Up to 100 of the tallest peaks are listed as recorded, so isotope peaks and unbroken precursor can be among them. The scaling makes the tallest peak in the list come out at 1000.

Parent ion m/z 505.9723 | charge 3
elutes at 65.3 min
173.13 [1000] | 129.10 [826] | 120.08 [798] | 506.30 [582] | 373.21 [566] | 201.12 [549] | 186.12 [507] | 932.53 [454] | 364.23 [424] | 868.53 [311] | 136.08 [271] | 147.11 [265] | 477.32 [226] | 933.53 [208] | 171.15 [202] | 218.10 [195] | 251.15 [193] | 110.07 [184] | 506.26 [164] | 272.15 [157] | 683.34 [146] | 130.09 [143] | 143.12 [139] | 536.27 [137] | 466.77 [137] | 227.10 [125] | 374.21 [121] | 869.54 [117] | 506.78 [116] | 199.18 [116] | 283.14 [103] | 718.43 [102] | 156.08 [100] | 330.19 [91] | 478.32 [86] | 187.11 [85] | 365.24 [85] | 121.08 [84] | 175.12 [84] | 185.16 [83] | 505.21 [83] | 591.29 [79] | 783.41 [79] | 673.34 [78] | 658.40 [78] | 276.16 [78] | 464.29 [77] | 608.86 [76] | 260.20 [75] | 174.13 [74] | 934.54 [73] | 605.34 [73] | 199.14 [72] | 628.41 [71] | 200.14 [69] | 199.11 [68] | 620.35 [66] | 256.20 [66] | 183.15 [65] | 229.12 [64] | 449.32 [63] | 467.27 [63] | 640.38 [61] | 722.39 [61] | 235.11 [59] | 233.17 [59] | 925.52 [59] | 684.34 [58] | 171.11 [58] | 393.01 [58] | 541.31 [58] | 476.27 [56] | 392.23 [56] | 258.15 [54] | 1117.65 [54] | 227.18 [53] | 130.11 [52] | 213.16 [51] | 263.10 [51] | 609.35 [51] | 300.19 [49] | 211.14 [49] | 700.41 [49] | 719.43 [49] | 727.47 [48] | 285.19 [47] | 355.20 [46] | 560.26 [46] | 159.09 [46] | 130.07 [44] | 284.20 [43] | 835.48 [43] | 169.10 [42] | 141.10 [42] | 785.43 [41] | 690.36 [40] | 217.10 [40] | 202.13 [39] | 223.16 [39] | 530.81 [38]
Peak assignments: 129.10 is y(1)-H2O, 130.09 is y(1)-NH3, 130.11 is y(1)-H2O isotope, 147.11 is y(1), 173.13 is a(2), 174.13 is a(2) isotope, 201.12 is b(2), 202.13 is b(2) isotope, 260.20 is y(2), 285.19 is internal VGK, 300.19 is b(3), 466.77 is y(8)++, 467.27 is y(8)++ isotope, 530.81 is y(9)++, 560.26 is internal PLAM[Oxidation]M, 608.86 is y(11)++, 620.35 is b(12)-NH3++, 658.40 is y(12)++, 673.34 is internal PLAM[Oxidation]ML, 722.39 is y(6), 835.48 is y(7), 868.53 is y(8)-CH4SO, 869.54 is y(8)-CH4SO isotope, 932.53 is y(8), 933.53 is y(8) isotope, 934.54 is y(8) 2nd isotope, 1117.65 is y(10)
Suggested sequence: SLVVGKPLAM[Oxidation]MLLK, 60%; or SLVVGKPLAMM[Oxidation]LLK, 40%
The peaks do not settle the modification site.
Protein match: Bifunctional protein FolD (folD, A0A857DF67); Measured neutral mass: 1514.895 Da
Probable co-eluting peptide: LHLIPSGIFYPEK (3+), giving 251.15 is b(2), 276.16 is y(2), 364.23 is b(3), 373.21 is y(3), 477.32 is b(4), 536.27 is y(4), 683.34 is y(5), 718.43 is b(7)

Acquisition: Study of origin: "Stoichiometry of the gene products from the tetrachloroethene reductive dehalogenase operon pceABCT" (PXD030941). Sample species: Dehalobacter restrictus. The proteins had been digested by trypsin. The mass spectrometer used was Orbitrap Exploris 480, with HCD as the fragmentation method.